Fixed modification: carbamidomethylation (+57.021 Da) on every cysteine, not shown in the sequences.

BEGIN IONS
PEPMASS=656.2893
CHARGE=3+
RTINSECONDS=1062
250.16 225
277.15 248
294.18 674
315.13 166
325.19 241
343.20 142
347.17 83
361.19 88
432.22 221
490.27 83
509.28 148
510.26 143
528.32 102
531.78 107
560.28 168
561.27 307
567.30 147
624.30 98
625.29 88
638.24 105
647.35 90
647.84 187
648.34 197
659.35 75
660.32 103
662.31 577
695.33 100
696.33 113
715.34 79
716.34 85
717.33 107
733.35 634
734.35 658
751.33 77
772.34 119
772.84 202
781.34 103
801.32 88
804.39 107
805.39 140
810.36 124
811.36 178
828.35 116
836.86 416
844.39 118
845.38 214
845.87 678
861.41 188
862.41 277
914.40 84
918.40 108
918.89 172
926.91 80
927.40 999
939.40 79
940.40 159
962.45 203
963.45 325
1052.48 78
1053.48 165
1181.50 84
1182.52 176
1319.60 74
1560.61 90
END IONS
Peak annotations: [(294.18, "y2"), (510.26, "y4"), (625.29, "y5"), (696.33, "y6"), (811.36, "y7"), (940.40, "y8"), (1053.48, "y9"), (1182.52, "y10"), (1319.60, "y11"), (717.33, "y12²⁺"), (781.34, "y13²⁺"), (845.87, "y14²⁺"), (927.40, "y15²⁺"), (277.15, "b2"), (914.40, "b7"), (772.34, "y13-H2O²⁺"), (772.84, "y13-NH3²⁺"), (836.86, "y14-H2O²⁺"), (918.40, "y15-H2O²⁺"), (918.89, "y15-NH3²⁺"), (828.35, "b14-H2O²⁺")]
What it could be:
1. IYEQNHELEDADTN[Deamidated]FK	90%
Modifications: deamidation on N14 | Molecular formula: C85H123N21O33 | Monoisotopic mass: 1965.8592 Da | Mass error: -6.7 ppm | Intensity explained: 41% | Backbone bonds with an ion: 13 of 15 | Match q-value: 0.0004 | Taxon: Myxococcus xanthus | Observed mass: 1965.846 Da | Residues the ladder does not order: T13-N14, F15-K16

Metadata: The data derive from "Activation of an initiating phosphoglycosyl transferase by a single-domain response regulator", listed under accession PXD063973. Sample origin: Myxococcus xanthus DK 1622. Experimental condition: strain: DK1622 background; material: cells. The digesting enzyme was trypsin. The instrument in this experiment was Orbitrap Exploris 480; ions were fragmented by HCD.